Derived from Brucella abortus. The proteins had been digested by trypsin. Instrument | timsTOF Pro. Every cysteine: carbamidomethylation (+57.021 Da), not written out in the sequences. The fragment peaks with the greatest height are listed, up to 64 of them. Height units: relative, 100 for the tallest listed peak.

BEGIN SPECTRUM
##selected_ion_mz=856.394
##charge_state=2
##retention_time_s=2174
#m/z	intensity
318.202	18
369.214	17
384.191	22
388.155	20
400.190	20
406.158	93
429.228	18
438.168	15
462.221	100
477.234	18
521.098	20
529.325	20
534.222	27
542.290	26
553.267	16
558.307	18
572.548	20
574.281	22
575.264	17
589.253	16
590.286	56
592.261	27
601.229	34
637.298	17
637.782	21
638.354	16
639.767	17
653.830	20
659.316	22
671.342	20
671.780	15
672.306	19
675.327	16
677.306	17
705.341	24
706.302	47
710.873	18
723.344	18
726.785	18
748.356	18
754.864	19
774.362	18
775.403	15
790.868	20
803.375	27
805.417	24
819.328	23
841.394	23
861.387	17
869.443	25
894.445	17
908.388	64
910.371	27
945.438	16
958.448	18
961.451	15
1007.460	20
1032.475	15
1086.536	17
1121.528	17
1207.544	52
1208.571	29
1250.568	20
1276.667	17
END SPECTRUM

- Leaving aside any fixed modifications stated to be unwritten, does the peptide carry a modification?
  No modifications to list.

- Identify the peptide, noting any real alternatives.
  * EFEVSLVCASQKEDA | 0.99

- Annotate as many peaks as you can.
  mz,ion
462.22,y4
406.16,b3
908.39,y8
590.29,y5
1207.54,y11
592.26,b5
705.34,b6
1250.57,b11
388.16,b3-H2O
653.83,y12^2
1007.46,y9
748.36,y7
677.31,y6

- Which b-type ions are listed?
  b3, b5, b6 and b11.